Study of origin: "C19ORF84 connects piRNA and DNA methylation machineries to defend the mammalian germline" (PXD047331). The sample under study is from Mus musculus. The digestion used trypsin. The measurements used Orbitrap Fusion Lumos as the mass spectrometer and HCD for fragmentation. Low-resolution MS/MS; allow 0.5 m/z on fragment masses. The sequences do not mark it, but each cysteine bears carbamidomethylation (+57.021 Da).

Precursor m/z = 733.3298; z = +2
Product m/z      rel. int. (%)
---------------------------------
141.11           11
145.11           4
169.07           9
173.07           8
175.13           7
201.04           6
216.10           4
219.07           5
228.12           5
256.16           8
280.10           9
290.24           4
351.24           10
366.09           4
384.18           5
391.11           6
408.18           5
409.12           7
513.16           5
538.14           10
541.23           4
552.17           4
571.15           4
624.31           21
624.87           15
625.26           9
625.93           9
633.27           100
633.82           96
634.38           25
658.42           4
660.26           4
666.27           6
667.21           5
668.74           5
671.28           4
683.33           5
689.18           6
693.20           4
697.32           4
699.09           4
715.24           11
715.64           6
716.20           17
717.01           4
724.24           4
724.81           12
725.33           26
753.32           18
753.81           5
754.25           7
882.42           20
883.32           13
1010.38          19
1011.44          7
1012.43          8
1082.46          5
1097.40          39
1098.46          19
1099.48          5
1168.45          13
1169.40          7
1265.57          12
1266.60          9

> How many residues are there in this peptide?
Peptide length = 13 residues.

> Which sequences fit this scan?
EAPASQESQFTDR
Reliability: 99%

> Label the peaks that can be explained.
- a2, 173.07
- y1, 175.13
- b2, 201.04
- b3-H2O, 280.10
- b4-H2O, 351.24
- y3, 391.11
- y4, 538.14
- y11-H2O++, 624.31
- y11++, 633.27
- y5, 666.27
- y12++, 668.74
- p-H2O++, 724.24
- y6, 753.32
- y7, 882.42
- y7 M+1, 883.32
- y8, 1010.38
- y8 M+1, 1011.44
- y9, 1097.40
- y9 M+1, 1098.46
- y10, 1168.45
- y10 M+1, 1169.40
- y11, 1265.57
- y11 M+1, 1266.60

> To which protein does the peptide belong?
Thyroid transcription factor 1-associated protein 26 (Ccdc59, Q8R2N0), residues 76 to 88.